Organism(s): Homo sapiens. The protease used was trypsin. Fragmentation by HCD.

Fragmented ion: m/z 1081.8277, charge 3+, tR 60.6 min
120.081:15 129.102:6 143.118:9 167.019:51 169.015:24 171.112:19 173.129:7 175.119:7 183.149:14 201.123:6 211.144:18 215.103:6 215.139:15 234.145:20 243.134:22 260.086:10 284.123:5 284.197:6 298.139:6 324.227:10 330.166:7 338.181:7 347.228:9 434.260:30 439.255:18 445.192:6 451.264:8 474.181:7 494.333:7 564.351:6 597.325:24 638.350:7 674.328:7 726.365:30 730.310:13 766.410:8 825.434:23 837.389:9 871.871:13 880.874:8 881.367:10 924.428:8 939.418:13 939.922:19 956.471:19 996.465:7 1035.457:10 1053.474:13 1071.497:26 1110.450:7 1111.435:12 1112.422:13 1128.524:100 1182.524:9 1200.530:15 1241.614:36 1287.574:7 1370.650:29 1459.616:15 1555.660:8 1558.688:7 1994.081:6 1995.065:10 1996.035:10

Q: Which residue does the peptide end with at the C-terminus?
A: Lysine (K)

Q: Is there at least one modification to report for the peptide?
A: Modifications to report: none.

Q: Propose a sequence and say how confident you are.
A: EIFFHYSEFSGDVDSLELGDMVEYSLSK [0.99]

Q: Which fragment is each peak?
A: [(234.145, "y_2"), (347.228, "y_3"), (434.260, "y_4"), (597.325, "y_5"), (726.365, "y_6"), (825.434, "y_7"), (956.471, "y_8"), (1071.497, "y_9"), (1128.524, "y_10"), (1241.614, "y_11"), (1370.650, "y_12"), (243.134, "b_2"), (674.328, "b_5"), (837.389, "b_6"), (924.428, "b_7"), (1053.474, "b_8"), (1200.530, "b_9"), (1287.574, "b_10"), (1459.616, "b_12"), (730.310, "b_12 2+"), (1558.688, "b_13"), (880.874, "b_15 2+"), (129.102, "y_1-H2O"), (1035.457, "b_8-H2O"), (1182.524, "b_9-H2O"), (871.871, "b_15-H2O 2+"), (215.139, "a_2"), (143.118, "int(LG-CO)"), (171.112, "int(LG)"), (173.129, "int(SL-CO)"), (201.123, "int(SL)"), (215.103, "int(DV)"), (260.086, "int(SGD)"), (330.166, "int(SLE)"), (445.192, "int(DSLE)"), (120.081, "immonium F")]

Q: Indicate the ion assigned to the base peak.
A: The peak at m/z 1128.524 is y_10: the last 10 residues (GDMVEYSLSK), charge 1+.

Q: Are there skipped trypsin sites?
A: No missed sites.